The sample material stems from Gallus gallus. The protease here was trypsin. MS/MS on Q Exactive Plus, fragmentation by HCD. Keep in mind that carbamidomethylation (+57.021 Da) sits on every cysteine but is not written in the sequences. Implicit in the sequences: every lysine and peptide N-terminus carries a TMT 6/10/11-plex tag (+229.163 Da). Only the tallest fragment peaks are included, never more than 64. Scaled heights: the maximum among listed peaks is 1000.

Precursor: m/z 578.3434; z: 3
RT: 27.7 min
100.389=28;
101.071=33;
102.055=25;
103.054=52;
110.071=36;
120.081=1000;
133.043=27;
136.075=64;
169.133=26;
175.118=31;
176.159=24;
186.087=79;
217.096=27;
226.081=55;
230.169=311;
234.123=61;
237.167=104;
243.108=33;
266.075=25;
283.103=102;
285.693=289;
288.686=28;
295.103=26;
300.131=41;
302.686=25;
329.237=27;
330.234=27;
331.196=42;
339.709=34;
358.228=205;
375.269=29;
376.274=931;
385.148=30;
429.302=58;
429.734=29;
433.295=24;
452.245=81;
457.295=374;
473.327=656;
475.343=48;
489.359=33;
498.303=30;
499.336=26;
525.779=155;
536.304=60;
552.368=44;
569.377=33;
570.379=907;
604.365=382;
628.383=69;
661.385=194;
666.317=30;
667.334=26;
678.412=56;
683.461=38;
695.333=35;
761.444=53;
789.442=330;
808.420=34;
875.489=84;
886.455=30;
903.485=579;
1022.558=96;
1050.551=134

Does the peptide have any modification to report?
None.

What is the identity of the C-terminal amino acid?
It is lysine (K).

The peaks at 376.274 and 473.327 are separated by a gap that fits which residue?
The two peaks differ by 97.053; this matches proline (P), residue mass 97.053.

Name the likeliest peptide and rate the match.
QVFGQNFIPPK
Certainty: high

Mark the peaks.
120.081 immonium F | 376.274 y(1)+ | 570.379 y(3)+ | 473.327 y(2)+ | 903.485 b(6)+ | 604.365 b(3)+ | 457.295 b(2)+ | 789.442 b(5)+ | 230.169 tag ion | 285.693 y(3)++ | 358.228 b(1)+ | 661.385 b(4)+ | 1050.551 b(7)+ | 237.167 y(2)++ | 1022.558 a(7)+ | 875.489 a(6)+ | 186.087 internal GQ | 429.302 a(2)+ | 761.444 a(5)+ | 552.368 y(3)-H2O+ | 300.131 internal GQN | 683.461 y(4)+ | 101.071 immonium Q | 243.108 internal QN | 886.455 b(6)-NH3+ | 330.234 a(1)+

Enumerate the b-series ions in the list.
b1, b2, b3, b4, b5, b6 and b7.